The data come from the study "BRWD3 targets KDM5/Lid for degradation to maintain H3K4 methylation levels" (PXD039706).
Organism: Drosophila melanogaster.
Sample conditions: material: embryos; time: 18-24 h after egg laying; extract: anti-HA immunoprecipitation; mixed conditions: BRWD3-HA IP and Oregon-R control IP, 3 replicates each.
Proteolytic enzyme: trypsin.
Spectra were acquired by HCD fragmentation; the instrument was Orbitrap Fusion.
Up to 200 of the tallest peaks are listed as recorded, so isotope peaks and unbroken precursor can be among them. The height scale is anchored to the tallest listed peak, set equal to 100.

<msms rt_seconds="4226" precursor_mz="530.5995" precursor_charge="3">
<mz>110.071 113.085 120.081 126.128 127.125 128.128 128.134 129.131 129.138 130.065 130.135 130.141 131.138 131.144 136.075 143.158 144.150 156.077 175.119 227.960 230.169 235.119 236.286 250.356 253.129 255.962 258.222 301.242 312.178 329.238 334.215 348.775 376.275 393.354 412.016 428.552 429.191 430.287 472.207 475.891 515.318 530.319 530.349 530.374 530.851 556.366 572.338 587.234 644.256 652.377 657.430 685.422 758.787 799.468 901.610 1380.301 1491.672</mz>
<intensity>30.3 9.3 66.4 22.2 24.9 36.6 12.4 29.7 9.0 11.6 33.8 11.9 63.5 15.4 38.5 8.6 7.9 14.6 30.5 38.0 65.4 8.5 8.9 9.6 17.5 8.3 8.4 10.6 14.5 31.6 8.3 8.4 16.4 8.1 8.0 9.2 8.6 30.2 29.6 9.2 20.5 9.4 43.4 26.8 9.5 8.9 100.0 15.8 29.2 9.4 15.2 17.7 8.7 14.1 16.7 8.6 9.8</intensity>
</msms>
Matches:
1. [+229.1629]-VWGLNFGDC[+57.0215]HR: 99%
Modified residues: a TMT 6/10/11-plex tag on the N-terminus and carbamidomethylation on C9; Formula: C68[13C]4H105N20[15N]O18S; Theoretical neutral mass: 1588.7772 Da; Mass error: -0.3 ppm; Source protein: GH01043p (Dmel\CG8064, Q9VE98); Location: 607-617; Organism: Drosophila melanogaster; Neutral mass: 1588.777 Da
Marked peaks:
| m/z | ion |
|---|---|
| 175.12 | y1 |
| 312.18 | y2 |
| 472.21 | y3 |
| 587.23 | y4 |
| 644.26 | y5 |
| 329.24 | b1 |
| 515.32 | b2 |
| 572.34 | b3 |
| 685.42 | b4 |
| 799.47 | b5 |
| 301.24 | a1 |
| 657.43 | a4 |
| 110.07 | immonium H |
| 120.08 | immonium F |
| 230.17 | whole tag |
| 126.13 | reporter |
| 127.13 | reporter |
| 128.13 | reporter |
| 128.13 | reporter |
| 129.13 | reporter |
| 129.14 | reporter |
| 130.14 | reporter |
| 130.14 | reporter |
| 131.14 | reporter |
| 131.14 | reporter |